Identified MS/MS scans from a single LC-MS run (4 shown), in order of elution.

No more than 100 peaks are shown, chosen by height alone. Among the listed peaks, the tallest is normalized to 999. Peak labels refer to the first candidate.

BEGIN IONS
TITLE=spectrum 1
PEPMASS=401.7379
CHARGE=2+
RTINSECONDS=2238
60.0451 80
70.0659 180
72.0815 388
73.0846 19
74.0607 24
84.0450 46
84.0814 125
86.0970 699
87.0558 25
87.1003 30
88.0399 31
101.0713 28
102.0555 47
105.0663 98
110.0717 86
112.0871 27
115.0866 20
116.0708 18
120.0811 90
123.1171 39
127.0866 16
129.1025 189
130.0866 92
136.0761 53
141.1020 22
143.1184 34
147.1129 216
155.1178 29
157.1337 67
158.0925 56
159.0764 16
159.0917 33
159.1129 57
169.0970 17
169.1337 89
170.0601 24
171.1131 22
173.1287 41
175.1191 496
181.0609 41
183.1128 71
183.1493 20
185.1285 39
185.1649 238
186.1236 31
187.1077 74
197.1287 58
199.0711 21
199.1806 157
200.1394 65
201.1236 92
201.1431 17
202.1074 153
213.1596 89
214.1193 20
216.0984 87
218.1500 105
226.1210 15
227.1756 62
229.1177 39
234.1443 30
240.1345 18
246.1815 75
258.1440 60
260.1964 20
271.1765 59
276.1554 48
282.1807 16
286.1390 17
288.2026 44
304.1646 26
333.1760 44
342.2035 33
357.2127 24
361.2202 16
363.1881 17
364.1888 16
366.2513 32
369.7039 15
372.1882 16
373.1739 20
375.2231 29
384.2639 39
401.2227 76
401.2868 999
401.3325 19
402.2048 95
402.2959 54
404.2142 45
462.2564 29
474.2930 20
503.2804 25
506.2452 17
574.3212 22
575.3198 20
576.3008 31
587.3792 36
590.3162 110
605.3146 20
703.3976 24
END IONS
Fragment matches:
mz,ion
147.1129,y1 +K
218.1500,y2 +A
333.1760,y3 +D
404.2142,y4 +A
503.2804,y5 +V
590.3162,y6 +S
703.3976,y7 +L
213.1596,b2 +VL
129.1025,y1-H2O
130.0866,y1-NH3
200.1394,y2-H2O
201.1236,y2-NH3
282.1807,b3-H2O
185.1649,a2
240.1345,internal SVA-H2O
258.1440,internal SVA
286.1390,internal VAD
373.1739,internal SVAD
60.0451,immonium S
72.0815,immonium V
84.0814,immonium K-NH3
86.0970,immonium L/I
88.0399,immonium D
73.0846,immonium V iso1
87.1003,immonium L/I iso1
201.1431,y2-H2O iso1
Interpretation: VLSVADAK
Match confidence: 99%
PTMs: none | Formula: C35H63N9O12

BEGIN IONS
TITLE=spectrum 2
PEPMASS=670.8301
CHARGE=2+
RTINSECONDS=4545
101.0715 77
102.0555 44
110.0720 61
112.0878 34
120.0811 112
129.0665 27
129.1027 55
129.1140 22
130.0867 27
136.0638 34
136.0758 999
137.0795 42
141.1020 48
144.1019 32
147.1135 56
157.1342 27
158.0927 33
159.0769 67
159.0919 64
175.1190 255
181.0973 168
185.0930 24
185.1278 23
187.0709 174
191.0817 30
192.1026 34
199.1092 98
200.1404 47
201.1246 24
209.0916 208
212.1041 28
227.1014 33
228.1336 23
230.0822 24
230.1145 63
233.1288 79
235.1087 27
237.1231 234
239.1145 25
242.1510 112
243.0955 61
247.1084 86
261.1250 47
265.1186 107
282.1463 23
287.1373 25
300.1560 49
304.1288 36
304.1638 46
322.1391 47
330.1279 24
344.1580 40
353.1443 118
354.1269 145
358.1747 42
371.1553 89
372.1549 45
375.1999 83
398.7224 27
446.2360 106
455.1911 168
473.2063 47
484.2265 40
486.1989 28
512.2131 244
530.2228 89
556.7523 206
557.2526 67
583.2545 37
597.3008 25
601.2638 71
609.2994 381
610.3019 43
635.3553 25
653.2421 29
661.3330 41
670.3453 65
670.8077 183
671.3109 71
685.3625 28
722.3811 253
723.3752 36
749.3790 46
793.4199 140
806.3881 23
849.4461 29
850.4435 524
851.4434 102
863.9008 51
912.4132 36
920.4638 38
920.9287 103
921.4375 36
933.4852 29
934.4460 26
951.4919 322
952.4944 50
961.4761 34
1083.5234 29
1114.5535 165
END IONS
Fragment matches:
mz,ion
175.1190,y1 +R
304.1638,y2 +E
375.1999,y3 +A
446.2360,y4 +A
609.2994,y5 +Y
722.3811,y6 +I
793.4199,y7 +A
850.4435,y8 +G
951.4919,y9 +T
1114.5535,y10 +Y
227.1014,b2 +EP
158.0927,y1-NH3
287.1373,y2-NH3
358.1747,y3-NH3
933.4852,y9-H2O
597.3008,y11-H2O^2+
209.0916,b2-H2O
473.2063,b4-H2O
530.2228,b5-H2O
601.2638,b6-H2O
102.0555,a1
199.1092,a2
101.0715,internal GA-CO
129.0665,internal GA
157.1342,internal AI-CO
159.0769,internal TG
185.1278,internal AI
212.1041,internal TGA-H2O
230.1145,internal TGA
233.1288,internal PY-CO
235.1087,internal YA
237.1231,internal YT-CO
242.1510,internal GAI
247.1084,internal YT-H2O
261.1250,internal PY
265.1186,internal YT
304.1288,internal YTG-H2O
322.1391,internal YTG
112.0878,immonium R-NH3
129.1140,immonium R
136.0758,immonium Y
137.0795,immonium Y iso1
610.3019,y5 iso1
851.4434,y8 iso1
952.4944,y9 iso1
Interpretation: EPYTGAIYAAER
Match confidence: 99%
PTMs: none | Formula: C60H89N15O20

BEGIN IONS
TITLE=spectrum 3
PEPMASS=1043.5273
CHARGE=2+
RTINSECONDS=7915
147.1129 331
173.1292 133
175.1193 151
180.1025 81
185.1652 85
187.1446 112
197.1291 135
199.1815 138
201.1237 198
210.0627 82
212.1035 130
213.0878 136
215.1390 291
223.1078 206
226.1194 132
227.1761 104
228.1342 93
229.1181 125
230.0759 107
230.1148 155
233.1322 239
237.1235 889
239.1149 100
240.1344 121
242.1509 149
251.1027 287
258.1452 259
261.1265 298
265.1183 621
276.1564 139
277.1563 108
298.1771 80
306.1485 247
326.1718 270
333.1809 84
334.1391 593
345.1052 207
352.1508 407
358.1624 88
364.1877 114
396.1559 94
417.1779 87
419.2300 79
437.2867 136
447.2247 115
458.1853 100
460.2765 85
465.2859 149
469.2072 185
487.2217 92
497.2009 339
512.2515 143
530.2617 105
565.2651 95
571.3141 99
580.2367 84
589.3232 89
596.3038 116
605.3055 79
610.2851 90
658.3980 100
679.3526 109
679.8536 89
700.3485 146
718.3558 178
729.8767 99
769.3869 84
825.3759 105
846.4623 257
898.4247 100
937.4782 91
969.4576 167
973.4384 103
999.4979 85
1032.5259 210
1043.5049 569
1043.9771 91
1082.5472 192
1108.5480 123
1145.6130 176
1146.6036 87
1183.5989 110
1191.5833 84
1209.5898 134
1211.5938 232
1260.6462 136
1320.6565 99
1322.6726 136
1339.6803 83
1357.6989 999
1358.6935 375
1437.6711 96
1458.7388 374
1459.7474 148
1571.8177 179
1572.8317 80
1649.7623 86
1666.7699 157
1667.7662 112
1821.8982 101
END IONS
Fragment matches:
mz,ion
147.1129,y1 +K
276.1564,y2 +E
460.2765,y4 +AL
589.3232,y5 +E
718.3558,y6 +E
846.4623,y7 +K
1032.5259,y8 +W
1145.6130,y9 +L
1260.6462,y10 +D
1357.6989,y11 +P
679.3526,y11^2+
1458.7388,y12 +T
729.8767,y12^2+
1571.8177,y13 +L
1821.8982,y15 +SY
265.1183,b2 +TY
352.1508,b3 +S
258.1452,y2-H2O
571.3141,y5-H2O
700.3485,y6-H2O
1339.6803,y11-H2O
334.1391,b3-H2O
497.2009,b4-H2O
610.2851,b5-H2O
237.1235,a2
187.1446,internal LT-CO
197.1291,internal LT-H2O
201.1237,internal DL-CO
213.0878,internal PD
215.1390,internal LT
223.1078,internal YS-CO
229.1181,internal DL
251.1027,internal YS
277.1563,internal YL
326.1718,internal PDL
364.1877,internal SYL
512.2515,internal PDLW
769.3869,internal PDLWKE
679.8536,y11^2+ iso1
1358.6935,y11 iso1
1459.7474,y12 iso1
1572.8317,y13 iso1
Interpretation: TYSYLTPDLWKEEALEK
Match confidence: 99%
PTMs: none | Formula: C97H144N20O31

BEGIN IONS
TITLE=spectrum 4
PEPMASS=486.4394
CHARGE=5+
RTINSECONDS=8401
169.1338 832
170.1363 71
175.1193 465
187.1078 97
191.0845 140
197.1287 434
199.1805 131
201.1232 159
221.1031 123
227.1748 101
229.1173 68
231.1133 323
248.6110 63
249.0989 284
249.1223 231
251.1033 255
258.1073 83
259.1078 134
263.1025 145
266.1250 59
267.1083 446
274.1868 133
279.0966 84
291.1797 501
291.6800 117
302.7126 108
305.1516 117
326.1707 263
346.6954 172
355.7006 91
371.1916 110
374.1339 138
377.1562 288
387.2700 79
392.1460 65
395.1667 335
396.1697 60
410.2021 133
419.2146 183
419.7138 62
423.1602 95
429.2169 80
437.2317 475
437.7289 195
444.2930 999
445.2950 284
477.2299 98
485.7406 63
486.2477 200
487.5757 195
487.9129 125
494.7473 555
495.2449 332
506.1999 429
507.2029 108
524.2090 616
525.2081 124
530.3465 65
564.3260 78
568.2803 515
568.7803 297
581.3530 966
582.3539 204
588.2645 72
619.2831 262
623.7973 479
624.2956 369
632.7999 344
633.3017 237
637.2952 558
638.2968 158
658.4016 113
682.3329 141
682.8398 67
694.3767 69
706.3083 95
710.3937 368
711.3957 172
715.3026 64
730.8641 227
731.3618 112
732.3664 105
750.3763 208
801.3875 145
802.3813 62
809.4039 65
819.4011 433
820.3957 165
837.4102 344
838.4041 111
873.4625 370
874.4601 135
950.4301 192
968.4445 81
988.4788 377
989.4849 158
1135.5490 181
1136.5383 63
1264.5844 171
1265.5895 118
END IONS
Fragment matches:
mz,ion
175.1193,y1 +R
274.1868,y2 +V
387.2700,y3 +L
444.2930,y4 +G
581.3530,y5 +H
291.1797,y5^2+
710.3937,y6 +E
355.7006,y6^2+
873.4625,y7 +Y
437.2317,y7^2+
988.4788,y8 +D
494.7473,y8^2+
1135.5490,y9 +F
568.2803,y9^2+
1264.5844,y10 +E
632.7999,y10^2+
682.3329,y11^2+ +V
730.8641,y12^2+ +P
267.1083,b2 +EH
395.1667,b3 +Q
524.2090,b4 +E
637.2952,b5 +L
750.3763,b6 +L
837.4102,b7 +S
419.2146,b7^2+
968.4445,b8 +M
564.3260,y5-NH3
346.6954,y6-H2O^2+
623.7973,y10-H2O^2+
249.0989,b2-H2O
377.1562,b3-H2O
506.1999,b4-H2O
619.2831,b5-H2O
819.4011,b7-H2O
410.2021,b7-H2O^2+
950.4301,b8-H2O
169.1338,internal PV-CO
197.1287,internal PV
199.1805,internal LL-CO
201.1232,internal LS
227.1748,internal LL
229.1173,internal VE
251.1033,internal DY-CO
258.1073,internal QE
263.1025,internal FD
266.1250,internal HQ
279.0966,internal DY
326.1707,internal PVE
371.1916,internal QEL
374.1339,internal EFD-H2O
392.1460,internal EFD
429.2169,internal LSMP
588.2645,internal PVEFD
170.1363,internal PV-CO iso1
291.6800,y5^2+ iso1
396.1697,b3 iso1
419.7138,b7^2+ iso1
437.7289,y7^2+ iso1
445.2950,y4 iso1
495.2449,y8^2+ iso1
507.2029,b4-H2O iso1
525.2081,b4 iso1
568.7803,y9^2+ iso1
582.3539,y5 iso1
624.2956,y10-H2O^2+ iso1
633.3017,y10^2+ iso1
638.2968,b5 iso1
682.8398,y11^2+ iso1
711.3957,y6 iso1
731.3618,y12^2+ iso1
874.4601,y7 iso1
989.4849,y8 iso1
1265.5895,y10 iso1
Interpretation: EHQELLSMPVEFDYEHGLVR
Match confidence: 99%
PTMs: none | Formula: C108H162N28O34S

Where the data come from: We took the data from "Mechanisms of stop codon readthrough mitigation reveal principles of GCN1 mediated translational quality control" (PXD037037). Species in the dataset: Caenorhabditis elegans and Homo sapiens. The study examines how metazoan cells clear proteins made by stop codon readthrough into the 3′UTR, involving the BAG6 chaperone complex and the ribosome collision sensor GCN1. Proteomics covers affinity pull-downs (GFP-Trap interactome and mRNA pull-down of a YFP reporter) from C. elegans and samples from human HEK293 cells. Proteolytic enzyme: trypsin. For these measurements the instrument was Q Exactive HF and fragmentation was done by HCD.